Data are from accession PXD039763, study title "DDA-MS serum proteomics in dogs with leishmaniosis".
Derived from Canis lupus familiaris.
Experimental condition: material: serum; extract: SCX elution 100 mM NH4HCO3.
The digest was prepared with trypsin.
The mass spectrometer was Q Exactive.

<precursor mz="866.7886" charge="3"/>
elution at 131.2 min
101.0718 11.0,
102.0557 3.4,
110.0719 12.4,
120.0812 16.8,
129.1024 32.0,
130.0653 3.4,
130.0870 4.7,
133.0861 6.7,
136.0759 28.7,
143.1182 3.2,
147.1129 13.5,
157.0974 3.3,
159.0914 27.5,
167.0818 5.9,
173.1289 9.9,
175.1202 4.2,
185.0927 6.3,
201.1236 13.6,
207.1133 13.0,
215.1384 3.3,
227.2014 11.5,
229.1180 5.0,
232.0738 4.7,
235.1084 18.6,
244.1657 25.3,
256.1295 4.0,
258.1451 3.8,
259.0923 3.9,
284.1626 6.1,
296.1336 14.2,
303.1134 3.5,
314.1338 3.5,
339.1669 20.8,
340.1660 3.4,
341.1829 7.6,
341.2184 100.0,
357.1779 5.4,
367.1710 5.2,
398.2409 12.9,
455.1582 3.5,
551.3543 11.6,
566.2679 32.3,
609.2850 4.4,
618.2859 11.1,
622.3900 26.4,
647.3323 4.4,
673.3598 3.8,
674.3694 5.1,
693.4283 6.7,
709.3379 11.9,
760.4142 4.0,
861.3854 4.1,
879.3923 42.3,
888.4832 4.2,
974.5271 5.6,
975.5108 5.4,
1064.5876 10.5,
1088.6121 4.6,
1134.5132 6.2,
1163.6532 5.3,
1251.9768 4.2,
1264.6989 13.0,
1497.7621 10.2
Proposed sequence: TH[+57.0215]AAGAPSEPSATVTVEELAAPLPPK, toss-up, 55% or [+57.0215]-THAAGAPSEPSATVTVEELAAPLPPK, long shot, 20%
Neutral mass: 2597.344 Da
Fragment assignments (top candidate): [(102.0557, "imm. E"), (110.0719, "imm. H"), (129.1024, "y1-H2O"), (130.0870, "y1-NH3"), (147.1129, "y1"), (157.0974, "int. PS-CO"), (167.0818, "int. PS-H2O"), (173.1289, "int. TV-CO"), (185.0927, "int. PS"), (201.1236, "int. TV"), (229.1180, "int. VE"), (244.1657, "y2"), (256.1295, "int. APS"), (259.0923, "int. EE"), (296.1336, "b2"), (314.1338, "int. PSE"), (341.2184, "y3"), (357.1779, "int. PSAT"), (367.1710, "b3"), (551.3543, "y5"), (566.2679, "b6"), (609.2850, "b13-H2O^2"), (618.2859, "b13^2"), (622.3900, "y6"), (693.4283, "y7"), (709.3379, "b15-H2O^2"), (861.3854, "b9-H2O"), (879.3923, "b9"), (1064.5876, "y10"), (1134.5132, "b12"), (1163.6532, "y11"), (1264.6989, "y12")]